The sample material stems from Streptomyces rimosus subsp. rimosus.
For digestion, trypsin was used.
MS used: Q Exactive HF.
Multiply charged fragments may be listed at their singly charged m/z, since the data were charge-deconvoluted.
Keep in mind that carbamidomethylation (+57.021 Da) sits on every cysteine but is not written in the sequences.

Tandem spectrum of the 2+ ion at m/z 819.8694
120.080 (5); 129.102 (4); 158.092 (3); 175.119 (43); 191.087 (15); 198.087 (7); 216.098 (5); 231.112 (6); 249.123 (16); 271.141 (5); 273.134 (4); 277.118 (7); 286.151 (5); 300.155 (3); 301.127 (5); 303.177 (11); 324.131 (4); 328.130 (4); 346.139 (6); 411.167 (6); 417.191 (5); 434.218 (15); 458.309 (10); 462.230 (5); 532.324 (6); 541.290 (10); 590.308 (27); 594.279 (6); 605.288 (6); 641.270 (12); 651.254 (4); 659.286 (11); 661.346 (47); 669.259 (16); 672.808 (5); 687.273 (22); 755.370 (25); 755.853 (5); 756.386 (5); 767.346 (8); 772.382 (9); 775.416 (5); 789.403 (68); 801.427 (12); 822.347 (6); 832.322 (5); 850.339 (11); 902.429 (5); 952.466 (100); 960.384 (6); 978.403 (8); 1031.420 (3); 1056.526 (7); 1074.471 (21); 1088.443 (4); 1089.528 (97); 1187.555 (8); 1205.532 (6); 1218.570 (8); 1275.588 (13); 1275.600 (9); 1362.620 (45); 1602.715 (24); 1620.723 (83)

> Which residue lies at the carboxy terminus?
Arginine, R.

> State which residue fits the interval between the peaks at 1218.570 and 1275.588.
The gap is 57.018, which matches glycine (G), residue mass 57.021.

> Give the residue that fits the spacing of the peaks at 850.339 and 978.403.
The peaks are 128.064 apart, matching glutamine (Q) with residue mass 128.059.

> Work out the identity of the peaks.
y(1) = 175.119, y(2) = 303.177, y(3) = 434.218, y(5) = 590.308, y(6) = 661.346, y(7) = 789.403, y(8) = 952.466, y(9) = 1089.528, y(10) = 1218.570, y(11) = 1275.588, y(12) = 1362.620, b(2) = 277.118, b(6) = 687.273, b(7) = 850.339, b(8) = 978.403, b(11) = 1205.532, y(1)-17 = 158.092, y(2)-17 = 286.151, y(3)-17 = 417.191, y(7)-17 = 772.382, y(12)-18^2 = 672.808, b(3)-18 = 346.139, b(6)-18 = 669.259, b(7)-18 = 832.322, b(8)-18 = 960.384, b(9)-18 = 1031.420, b(10)-18 = 1088.443, a(2) = 249.123, a(7) = 822.347, HY-28 internal = 273.134, HY internal = 301.127, GEH internal = 324.131, Imm-F = 120.080

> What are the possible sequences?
{"EFSGEHYQAGVMQR": "99%"}